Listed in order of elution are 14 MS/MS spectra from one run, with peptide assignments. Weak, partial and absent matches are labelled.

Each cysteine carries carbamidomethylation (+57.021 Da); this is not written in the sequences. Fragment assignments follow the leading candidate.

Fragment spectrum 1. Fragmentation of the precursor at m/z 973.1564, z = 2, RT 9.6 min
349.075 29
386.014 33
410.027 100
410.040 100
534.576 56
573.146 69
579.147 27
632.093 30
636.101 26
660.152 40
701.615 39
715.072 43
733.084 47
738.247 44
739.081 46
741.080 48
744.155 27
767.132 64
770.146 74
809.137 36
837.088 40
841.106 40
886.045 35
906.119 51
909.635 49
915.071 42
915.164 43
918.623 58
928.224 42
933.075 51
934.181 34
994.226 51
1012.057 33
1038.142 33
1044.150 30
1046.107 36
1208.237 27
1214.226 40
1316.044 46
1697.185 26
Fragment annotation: none
Hits: no reliable match

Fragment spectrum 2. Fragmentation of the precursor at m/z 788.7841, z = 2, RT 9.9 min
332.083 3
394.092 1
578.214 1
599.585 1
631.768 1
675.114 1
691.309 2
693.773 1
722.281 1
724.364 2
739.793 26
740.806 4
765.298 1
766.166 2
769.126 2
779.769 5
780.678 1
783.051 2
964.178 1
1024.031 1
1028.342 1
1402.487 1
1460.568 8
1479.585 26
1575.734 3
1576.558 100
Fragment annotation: none
Hits: no reliable match

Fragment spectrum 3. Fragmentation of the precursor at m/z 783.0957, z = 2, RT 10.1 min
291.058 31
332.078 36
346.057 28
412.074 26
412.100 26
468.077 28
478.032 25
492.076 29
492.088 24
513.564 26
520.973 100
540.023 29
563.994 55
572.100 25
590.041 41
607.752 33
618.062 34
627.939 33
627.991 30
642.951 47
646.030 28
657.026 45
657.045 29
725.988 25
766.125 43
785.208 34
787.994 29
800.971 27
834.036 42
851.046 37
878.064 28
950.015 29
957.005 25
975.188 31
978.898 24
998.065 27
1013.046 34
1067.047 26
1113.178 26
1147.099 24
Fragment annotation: none
Hits: not identified

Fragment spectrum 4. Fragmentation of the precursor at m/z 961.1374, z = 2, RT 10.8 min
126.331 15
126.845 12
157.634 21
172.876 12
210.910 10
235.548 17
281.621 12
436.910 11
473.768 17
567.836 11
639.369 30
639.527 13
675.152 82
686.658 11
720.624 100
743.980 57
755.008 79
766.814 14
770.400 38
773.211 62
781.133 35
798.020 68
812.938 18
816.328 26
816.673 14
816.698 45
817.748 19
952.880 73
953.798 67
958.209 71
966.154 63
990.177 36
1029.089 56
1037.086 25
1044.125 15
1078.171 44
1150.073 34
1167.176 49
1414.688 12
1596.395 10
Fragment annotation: none
Hits: not identified

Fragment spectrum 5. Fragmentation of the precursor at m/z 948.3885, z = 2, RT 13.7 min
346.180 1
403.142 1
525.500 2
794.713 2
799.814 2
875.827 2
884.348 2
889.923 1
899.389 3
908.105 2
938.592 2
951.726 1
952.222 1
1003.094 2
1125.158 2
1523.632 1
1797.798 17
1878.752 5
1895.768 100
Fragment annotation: none
Hits: none found

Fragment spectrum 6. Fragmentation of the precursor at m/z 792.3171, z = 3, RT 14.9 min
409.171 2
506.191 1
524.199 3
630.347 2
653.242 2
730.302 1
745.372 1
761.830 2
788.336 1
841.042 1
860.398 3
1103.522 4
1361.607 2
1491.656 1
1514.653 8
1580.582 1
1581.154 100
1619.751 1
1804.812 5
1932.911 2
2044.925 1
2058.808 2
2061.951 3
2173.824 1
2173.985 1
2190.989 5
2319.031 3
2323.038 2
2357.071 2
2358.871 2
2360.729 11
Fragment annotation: none
Hits: no peptide assigned

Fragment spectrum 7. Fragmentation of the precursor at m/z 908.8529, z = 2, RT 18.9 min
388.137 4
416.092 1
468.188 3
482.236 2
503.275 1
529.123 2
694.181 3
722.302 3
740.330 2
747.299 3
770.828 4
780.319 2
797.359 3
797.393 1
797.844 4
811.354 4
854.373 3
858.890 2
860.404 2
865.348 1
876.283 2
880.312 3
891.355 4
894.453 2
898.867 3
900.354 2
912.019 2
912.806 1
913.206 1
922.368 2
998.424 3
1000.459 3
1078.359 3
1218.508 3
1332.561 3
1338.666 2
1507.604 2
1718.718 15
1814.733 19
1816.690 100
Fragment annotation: none
Hits: no reliable match

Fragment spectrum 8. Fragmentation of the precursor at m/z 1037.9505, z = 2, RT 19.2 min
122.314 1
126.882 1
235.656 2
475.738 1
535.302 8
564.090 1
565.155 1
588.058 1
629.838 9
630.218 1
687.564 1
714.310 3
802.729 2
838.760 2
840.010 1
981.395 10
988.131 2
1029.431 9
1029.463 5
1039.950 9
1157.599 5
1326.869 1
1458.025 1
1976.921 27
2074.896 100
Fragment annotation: none
Hits: unknown

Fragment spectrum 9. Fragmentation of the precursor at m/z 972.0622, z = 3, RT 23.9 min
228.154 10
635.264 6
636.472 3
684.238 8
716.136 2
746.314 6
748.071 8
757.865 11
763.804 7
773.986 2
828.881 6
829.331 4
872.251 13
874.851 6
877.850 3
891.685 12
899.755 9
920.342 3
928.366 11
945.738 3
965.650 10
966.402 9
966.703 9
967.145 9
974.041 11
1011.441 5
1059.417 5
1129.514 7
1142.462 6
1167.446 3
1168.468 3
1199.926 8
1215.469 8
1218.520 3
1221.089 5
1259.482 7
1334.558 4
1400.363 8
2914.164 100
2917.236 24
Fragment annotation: 877.85 y14++, 928.37 y15++ +T, 1215.47 y20++, 1059.42 b9, 1142.46 b10-H2O, 2914.16 parent
Hits: {"EIQNDEDSQTNSVWTEHS(ph)NEETNK": "speculative", "EIQNDEDSQTNSVWTEHSNEET(ph)NK": "speculative", "EIQNDEDSQTNS(ph)VWTEHSNEETNK": "speculative"}
The site of the modification is ambiguous.

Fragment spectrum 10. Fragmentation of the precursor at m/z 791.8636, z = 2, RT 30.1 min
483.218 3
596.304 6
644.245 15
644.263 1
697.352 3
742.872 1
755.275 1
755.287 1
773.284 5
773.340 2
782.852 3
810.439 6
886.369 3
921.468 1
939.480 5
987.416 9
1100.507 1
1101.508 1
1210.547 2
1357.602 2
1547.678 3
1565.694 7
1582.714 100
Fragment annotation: 644.25 y4, 773.28 y5 +E, 886.37 y6 +L, 987.42 y7 +T, 1100.51 y8 +L, 1357.60 y10 +EQ, 483.22 b4, 596.30 b5 +L, 697.35 b6 +T, 810.44 b7 +L, 939.48 b8 +E, 755.28 y5-H2O, 1210.55 y9-H2O, 921.47 b8-H2O, 742.87 parent-H3PO4++, 782.85 parent-H2O++, 1582.71 parent, 1101.51 y8 13C
Hits: {"PQEQLTLEPY(ph)ER": "good"}
Molecular formula: C66H104N17O26P

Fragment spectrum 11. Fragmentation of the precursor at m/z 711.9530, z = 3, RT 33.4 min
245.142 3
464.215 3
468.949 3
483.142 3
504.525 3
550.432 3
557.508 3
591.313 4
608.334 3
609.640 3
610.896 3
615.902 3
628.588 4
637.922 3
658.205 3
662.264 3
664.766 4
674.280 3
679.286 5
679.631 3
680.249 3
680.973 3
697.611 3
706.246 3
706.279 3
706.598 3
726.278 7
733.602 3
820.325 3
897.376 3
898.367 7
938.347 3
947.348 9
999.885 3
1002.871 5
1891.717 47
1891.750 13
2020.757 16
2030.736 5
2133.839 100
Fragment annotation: 464.22 y4, 820.33 y6 +Y(ph)I, 726.28 y11++, 1891.72 y14 +YNY, 2020.76 y15 +E, 897.38 y14-H3PO4++, 679.29 parent-H3PO4+++, 706.28 parent-NH3+++, 2133.84 parent
Hits: {"LEYNYNS(ph)HNVY(ph)IMADK": "good"}
Molecular formula: C88H130N22O34P2S
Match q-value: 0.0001
Source protein: Green fluorescent protein (GFP, P42212)

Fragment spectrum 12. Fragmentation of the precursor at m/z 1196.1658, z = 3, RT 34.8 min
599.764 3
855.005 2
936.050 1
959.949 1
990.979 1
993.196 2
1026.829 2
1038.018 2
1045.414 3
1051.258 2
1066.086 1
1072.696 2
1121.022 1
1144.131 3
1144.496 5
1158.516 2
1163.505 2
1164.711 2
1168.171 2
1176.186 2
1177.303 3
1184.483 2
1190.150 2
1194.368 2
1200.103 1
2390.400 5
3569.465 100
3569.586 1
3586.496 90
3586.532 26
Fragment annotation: none
Hits: not identified

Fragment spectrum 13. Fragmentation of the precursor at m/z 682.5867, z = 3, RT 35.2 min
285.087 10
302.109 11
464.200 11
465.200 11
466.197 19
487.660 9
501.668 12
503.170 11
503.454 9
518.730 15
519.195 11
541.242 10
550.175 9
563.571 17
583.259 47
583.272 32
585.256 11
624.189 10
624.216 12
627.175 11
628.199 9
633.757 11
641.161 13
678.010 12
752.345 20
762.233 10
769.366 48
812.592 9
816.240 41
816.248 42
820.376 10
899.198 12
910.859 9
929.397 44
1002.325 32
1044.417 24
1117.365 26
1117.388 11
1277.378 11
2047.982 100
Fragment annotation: 583.27 y4, 769.37 y6 +SV, 929.40 y7 +C, 465.20 y7++, 1044.42 y8 +D, 816.25 b7, 1002.33 b8 +W, 1117.37 b9 +D, 1277.38 b10 +C, 752.35 y6-NH3
Hits: {"PSSDEGY(ph)WDCSVCTFR": "good"}
Molecular formula: C83H117N22O33PS2

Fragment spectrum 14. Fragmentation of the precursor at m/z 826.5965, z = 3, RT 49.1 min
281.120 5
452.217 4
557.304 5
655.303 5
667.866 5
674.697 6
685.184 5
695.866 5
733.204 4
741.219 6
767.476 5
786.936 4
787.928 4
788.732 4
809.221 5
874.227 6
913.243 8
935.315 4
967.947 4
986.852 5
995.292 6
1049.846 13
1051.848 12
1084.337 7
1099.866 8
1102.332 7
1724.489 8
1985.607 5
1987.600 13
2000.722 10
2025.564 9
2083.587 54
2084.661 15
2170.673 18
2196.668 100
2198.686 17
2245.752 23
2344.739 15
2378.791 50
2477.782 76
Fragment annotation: none
Hits: unidentified

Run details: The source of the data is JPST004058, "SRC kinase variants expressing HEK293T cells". The sample analysed here came from Homo sapiens. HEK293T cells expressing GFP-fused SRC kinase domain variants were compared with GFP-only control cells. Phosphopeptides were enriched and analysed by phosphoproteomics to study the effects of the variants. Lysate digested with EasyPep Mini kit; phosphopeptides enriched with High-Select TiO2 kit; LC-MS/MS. Sample conditions: strain: HEK293T; material: cell lysate; extract: TiO2 phosphopeptide enrichment. Proteins were digested with trypsin.